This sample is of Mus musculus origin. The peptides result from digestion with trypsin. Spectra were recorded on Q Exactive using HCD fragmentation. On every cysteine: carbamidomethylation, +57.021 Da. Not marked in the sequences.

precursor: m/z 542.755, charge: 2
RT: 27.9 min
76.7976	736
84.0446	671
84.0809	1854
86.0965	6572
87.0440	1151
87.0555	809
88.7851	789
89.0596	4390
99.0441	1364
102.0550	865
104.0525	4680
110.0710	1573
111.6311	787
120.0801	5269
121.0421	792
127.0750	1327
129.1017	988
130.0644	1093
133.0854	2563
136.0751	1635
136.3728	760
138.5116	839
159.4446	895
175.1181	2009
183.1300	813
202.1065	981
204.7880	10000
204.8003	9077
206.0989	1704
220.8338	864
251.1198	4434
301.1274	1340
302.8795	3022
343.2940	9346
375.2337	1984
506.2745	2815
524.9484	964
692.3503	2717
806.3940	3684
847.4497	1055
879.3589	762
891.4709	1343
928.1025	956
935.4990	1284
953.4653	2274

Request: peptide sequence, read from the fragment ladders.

Converting the precursor at m/z 542.755 (2+) to neutral mass gives 1083.495 Da.

Starting from water plus a proton (19.018), the y series reads from the C-terminus:
y1 175.1181: +156.1003 = R
y3 375.2337: +200.1156 = a gap consistent with L/I + S, or T + V
y4 506.2745: +131.0408 = M
y5 692.3503: +186.0758 = W
y6 806.3940: +114.0437 = N
y7 953.4653: +147.0713 = F
Difference between MH+ and the last y ion: 131.04 = M

What the steps support is MFNWM(200.1156 Da)R; they leave the rest open.

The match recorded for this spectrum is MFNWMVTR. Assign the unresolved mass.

Gap 200.1156 -> VT (200.116)
Total: 1083.499 Da calculated, 1083.495 Da from the precursor.

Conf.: 0.99
Ion assignments:
- 87.0555: N immonium
- 104.0525: M immonium
- 120.0801: F immonium
- 175.1181: y1
- 251.1198: a2
- 375.2337: y3
- 506.2745: y4
- 692.3503: y5
- 806.3940: y6
- 953.4653: y7